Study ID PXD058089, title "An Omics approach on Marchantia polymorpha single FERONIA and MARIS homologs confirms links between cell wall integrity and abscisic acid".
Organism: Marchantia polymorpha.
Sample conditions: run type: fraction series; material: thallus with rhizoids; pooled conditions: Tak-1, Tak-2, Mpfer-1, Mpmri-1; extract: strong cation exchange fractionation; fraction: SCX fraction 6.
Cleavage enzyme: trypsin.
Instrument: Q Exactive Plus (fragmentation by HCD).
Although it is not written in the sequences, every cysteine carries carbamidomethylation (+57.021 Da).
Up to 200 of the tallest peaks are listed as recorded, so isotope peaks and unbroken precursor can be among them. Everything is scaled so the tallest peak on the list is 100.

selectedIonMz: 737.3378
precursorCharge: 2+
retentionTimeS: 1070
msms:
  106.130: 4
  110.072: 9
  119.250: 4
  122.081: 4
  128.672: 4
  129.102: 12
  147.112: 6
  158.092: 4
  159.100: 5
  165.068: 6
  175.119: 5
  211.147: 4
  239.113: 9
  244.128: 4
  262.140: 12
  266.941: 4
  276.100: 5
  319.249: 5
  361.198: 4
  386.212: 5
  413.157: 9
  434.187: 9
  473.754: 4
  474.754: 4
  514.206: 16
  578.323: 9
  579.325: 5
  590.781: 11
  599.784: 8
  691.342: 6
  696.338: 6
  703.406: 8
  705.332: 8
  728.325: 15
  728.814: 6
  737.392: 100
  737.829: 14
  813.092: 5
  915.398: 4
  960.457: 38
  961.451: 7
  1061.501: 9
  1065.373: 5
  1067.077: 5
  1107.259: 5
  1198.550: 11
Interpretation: M[Oxidation]QHTPLSTQGDDK
How sure: firm, 99%
Next best: none
Modified residues: oxidation on M1
Elemental formula: C59H96N18O24S
Error: +3.0 ppm
Matched intensity: 44%
Cleavages seen: 6 of 12
Neutral mass: 1472.661 Da
Order not fixed by the main ion series: M1-Q2, P5-Q9, G10-D11
Fragment annotation: 960.457 is y9, 514.206 is b4, 728.325 is p-H2O++, 262.140 is y2, 129.102 is y1-H2O, 1198.550 is y11, 590.781 is y11-H2O++, 434.187 is y4, 1061.501 is y10, 413.157 is b3, 110.072 is immonium H, 239.113 is int HT, 705.332 is p-CH4SO++, 599.784 is y11++, 728.814 is p-NH3++, 147.112 is y1, 276.100 is b2, 244.128 is y2-H2O